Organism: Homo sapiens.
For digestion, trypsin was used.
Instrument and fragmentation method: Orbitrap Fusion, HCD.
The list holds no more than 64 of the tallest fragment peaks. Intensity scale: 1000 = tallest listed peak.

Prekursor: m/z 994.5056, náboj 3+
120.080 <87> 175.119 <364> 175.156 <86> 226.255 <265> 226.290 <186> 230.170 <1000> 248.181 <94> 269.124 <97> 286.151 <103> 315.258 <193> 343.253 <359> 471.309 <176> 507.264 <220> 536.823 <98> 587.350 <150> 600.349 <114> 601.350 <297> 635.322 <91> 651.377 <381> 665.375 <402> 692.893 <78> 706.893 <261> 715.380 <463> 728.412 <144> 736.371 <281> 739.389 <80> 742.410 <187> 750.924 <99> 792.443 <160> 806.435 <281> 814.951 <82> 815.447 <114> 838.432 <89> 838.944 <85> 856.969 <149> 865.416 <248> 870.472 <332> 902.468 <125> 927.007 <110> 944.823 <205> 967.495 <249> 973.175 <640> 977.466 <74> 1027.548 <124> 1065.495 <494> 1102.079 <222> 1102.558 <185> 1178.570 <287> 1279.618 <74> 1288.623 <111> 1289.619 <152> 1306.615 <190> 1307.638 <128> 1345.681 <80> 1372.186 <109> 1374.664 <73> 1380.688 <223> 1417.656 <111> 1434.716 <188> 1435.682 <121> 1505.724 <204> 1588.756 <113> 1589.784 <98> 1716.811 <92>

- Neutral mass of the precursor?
  Result 2980.495 Da; calc: (m/z − 1.00728) × 3.

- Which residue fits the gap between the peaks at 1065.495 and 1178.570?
  Gap of 113.075 observed, consistent with residue mass 113.084 for leucine or isoleucine (L/I).

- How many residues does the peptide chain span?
  21 residues in total.

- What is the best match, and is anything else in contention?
  [TMT6plex]-LQEDK[TMT6plex]EQM[Oxidation]AQQLAEETQGFQR (very high)

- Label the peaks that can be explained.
  immonium F (120.080), y(1) (175.119), cleaved tag (230.170), y(2)-NH3 (286.151), a(1) (315.258), b(1) (343.253), b(2) (471.309), y(4) (507.264), b(5)^2 (536.823), b(3) (600.349), b(6)^2 (601.350), y(5) (635.322), b(7)^2 (665.375), b(4) (715.380), y(6) (736.371), b(10)^2 (838.432), y(7) (865.416), b(11)^2 (902.468), prec-CH4SO^3 (973.175), y(9) (1065.495), y(10) (1178.570), y(11)-H2O (1288.623), y(11)-NH3 (1289.619), y(11) (1306.615), y(12)-NH3 (1417.656), y(12) (1434.716), y(13) (1505.724)

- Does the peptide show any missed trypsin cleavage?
  1, located after K5.

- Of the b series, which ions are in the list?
  b1, b2, b3, b4, b5, b6, b7, b10 and b11.

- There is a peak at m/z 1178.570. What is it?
  m/z 1178.570 corresponds to y(10), i.e. the last 10 residues (LAEETQGFQR), charge 1+.